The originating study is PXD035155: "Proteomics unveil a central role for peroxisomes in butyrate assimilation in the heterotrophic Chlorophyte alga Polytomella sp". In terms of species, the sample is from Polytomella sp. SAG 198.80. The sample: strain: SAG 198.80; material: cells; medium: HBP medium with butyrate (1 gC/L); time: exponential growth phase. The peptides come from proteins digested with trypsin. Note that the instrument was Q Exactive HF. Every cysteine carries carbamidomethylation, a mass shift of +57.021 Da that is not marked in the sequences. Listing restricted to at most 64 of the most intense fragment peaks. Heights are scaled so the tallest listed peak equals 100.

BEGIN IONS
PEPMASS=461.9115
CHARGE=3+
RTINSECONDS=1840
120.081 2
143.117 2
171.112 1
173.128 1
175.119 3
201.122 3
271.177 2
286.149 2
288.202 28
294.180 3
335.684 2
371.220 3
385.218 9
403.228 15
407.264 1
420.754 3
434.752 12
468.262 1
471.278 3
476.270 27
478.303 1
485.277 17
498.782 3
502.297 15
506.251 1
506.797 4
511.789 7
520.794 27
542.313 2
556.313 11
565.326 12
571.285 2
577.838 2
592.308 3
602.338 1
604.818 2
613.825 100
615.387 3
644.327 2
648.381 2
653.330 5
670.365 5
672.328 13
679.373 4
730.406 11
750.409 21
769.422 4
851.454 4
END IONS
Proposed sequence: TVREEGFSALFK
Conf.: probable, 90%
Error: -4.9 ppm
Intensity explained: 13%
Bonds covered: 7 of 11
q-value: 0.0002
Stretches of unproven order: T1-V2, R3-E5, F11-K12
Peak labels: 120.081 = Imm-F, 173.128 = a2+, 201.122 = b2+, 294.180 = y2+, 385.218 = y7++, 407.264 = y3+, 468.262 = b4-H2O+, 478.303 = y4+, 565.326 = y5+, 592.308 = y10++, 672.328 = b6+, 769.422 = y7+